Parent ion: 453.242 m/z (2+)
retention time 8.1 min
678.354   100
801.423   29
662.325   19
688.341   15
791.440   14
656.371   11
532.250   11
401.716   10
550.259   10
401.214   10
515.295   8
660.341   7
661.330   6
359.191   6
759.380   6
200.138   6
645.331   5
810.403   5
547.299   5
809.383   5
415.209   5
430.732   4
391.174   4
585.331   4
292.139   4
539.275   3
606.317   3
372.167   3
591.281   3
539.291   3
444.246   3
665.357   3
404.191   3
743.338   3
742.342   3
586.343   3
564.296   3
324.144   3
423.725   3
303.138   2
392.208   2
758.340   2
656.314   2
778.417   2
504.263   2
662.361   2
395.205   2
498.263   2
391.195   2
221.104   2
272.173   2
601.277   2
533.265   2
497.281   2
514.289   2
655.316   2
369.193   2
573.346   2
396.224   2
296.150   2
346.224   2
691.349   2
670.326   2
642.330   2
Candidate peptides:
1) NIYRPDK [99%]
Modifications: none; Protein: ADP-ribosyl cyclase/cyclic ADP-ribose hydrolase 1 (CD38, P28907); Protein's organism: Homo sapiens; Stretches of unproven order: P5-D6
Peaks accounted for:
678.354   100 y5
801.423   29 ?
662.325   19 ?
688.341   15 ?
791.440   14 y6
656.371   11 ?
532.250   11 YRPD internal
401.716   10 ?
550.259   10 ?
401.214   10 ?
515.295   8 y4
660.341   7 y5-H2O
661.330   6 y5-NH3
359.191   6 y3
759.380   6 b6
200.138   6 a2
645.331   5 ?
810.403   5 ?
547.299   5 b4
809.383   5 ?
415.209   5 ?
430.732   4 ?
391.174   4 ?
585.331   4 ?
292.139   4 ?
539.275   3 ?
606.317   3 ?
372.167   3 ?
591.281   3 ?
539.291   3 ?
444.246   3 p-H2O^2
665.357   3 ?
404.191   3 ?
743.338   3 ?
742.342   3 b6-NH3
586.343   3 ?
564.296   3 ?
324.144   3 ?
423.725   3 ?
303.138   2 ?
392.208   2 ?
758.340   2 ?
656.314   2 ?
778.417   2 ?
504.263   2 ?
662.361   2 ?
395.205   2 ?
498.263   2 y4-NH3
391.195   2 b3
221.104   2 ?
272.173   2 ?
601.277   2 ?
533.265   2 ?
497.281   2 y4-H2O
514.289   2 ?
655.316   2 ?
369.193   2 ?
573.346   2 ?
396.224   2 y6^2
296.150   2 ?
346.224   2 ?
691.349   2 ?
670.326   2 ?
642.330   2 ?

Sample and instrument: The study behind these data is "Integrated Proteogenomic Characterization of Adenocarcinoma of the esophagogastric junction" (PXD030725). The sample originates from Homo sapiens. Experimental condition: material: esophagogastric junction tissue. The proteins underwent trypsin digestion. The instrument in this experiment was autoflex.